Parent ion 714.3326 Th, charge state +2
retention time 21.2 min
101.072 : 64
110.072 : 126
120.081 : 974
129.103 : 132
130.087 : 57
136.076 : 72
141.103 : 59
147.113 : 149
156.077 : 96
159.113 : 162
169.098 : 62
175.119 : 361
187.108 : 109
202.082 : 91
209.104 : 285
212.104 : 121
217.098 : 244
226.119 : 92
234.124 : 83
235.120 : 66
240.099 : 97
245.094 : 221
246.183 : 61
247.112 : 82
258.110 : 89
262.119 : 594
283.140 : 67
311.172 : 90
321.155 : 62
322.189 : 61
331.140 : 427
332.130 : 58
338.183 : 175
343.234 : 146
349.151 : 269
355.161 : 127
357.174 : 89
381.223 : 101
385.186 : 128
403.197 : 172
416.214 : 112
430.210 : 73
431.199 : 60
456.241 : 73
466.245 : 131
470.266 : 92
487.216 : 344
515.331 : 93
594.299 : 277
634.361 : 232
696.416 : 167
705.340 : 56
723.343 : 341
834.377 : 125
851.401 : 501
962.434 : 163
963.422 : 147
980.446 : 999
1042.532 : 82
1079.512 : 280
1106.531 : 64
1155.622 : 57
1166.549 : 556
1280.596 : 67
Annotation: 175.119 [y1 +R] | 338.183 [y2 +Y] | 466.245 [y3 +Q] | 594.299 [y4 +Q] | 723.343 [y5 +E] | 851.401 [y6 +Q] | 980.446 [y7 +E] | 1079.512 [y8 +V] | 1166.549 [y9 +S] | 1280.596 [y10 +N] | 262.119 [b2 +FN] | 349.151 [b3 +S] | 962.434 [b8] | 963.422 [y7-17] | 245.094 [b2-17] | 331.140 [b3-18] | 430.210 [b4-18] | 431.199 [b4-17] | 234.124 [a2] | 321.155 [a3] | 159.113 [internal SV-28] | 169.098 [internal SV-18] | 187.108 [internal SV] | 202.082 [internal NS] | 240.099 [internal EQ-18] | 258.110 [internal EQ] | 101.072 [imm. Q] | 120.081 [imm. F] | 136.076 [imm. Y]
ID: FNSVEQEQQYR
Certainty: 0.99
Theoretical neutral mass: 1426.6477 Da
Precursor error: +2.1 ppm
Matched intensity: 65%
Cleavages seen: 10 of 10
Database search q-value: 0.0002
Precursor neutral mass: 1426.651 Da

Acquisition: The protease used was trypsin. Mass spectrometer used: Q Exactive.